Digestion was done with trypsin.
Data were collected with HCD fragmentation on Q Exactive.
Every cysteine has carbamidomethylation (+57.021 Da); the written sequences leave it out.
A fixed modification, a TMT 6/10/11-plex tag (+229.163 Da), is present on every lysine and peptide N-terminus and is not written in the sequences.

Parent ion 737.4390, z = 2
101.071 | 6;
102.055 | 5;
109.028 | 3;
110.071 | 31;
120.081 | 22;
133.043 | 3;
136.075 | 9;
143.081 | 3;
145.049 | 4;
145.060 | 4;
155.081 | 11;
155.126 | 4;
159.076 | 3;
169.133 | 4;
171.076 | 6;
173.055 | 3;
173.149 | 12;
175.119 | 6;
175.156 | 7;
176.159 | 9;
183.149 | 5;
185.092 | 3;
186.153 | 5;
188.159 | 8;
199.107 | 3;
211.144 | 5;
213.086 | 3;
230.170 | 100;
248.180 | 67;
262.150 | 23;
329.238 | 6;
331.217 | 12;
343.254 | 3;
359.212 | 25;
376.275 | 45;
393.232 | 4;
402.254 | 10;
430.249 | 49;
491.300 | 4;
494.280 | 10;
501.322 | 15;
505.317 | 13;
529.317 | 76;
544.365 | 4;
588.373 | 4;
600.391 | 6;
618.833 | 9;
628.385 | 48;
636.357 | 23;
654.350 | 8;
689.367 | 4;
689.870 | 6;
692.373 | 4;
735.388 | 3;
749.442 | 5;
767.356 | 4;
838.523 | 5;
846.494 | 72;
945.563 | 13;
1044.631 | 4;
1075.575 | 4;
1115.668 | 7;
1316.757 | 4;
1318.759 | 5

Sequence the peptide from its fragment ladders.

The precursor appears at m/z 737.4390 with charge 2+; its neutral mass is 1472.863 Da.

y ions read from the C-terminal end; the starting point is water plus a proton (19.018):
y1 376.275: +357.257 = K(+229.16)
y2 505.317: +129.042 = E
y3 636.357: +131.040 = M
y4 749.442: +113.085 = L/I
y5 846.494: +97.052 = P
y6 945.563: +99.069 = V
y7 1044.631: +99.068 = V
y8 1115.668: +71.037 = A
MH+ minus the last y ion: 358.20 = E with the terminal +229.16

b series, N-terminal end first, starting from the mass of a proton (1.007):
b1 359.212: +358.205 = E with the terminal +229.16
b2 430.249: +71.037 = A
b3 529.317: +99.068 = V
b4 628.385: +99.068 = V
b6 838.523: +210.138 = a gap consistent with L/I + P
Whole peptide (MH+, less water) minus the last b ion: 617.34 = a gap, left open

The peptide matched here is EAVVPIMEK; its mass is calculated as 1472.868 Da. Caveat: nothing in these steps tells L from I.

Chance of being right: 99%
Peak labels:
102.06	immonium E
183.15	int. PI-28
211.14	int. PI
230.17	intact tag
331.22	a(1)
359.21	b(1)
376.28	y(1)
402.25	a(2)
430.25	b(2)
501.32	a(3)
505.32	y(2)
529.32	b(3)
600.39	a(4)
628.39	b(4)
636.36	y(3)
749.44	y(4)
838.52	b(6)
846.49	y(5)
945.56	y(6)
1044.63	y(7)
1115.67	y(8)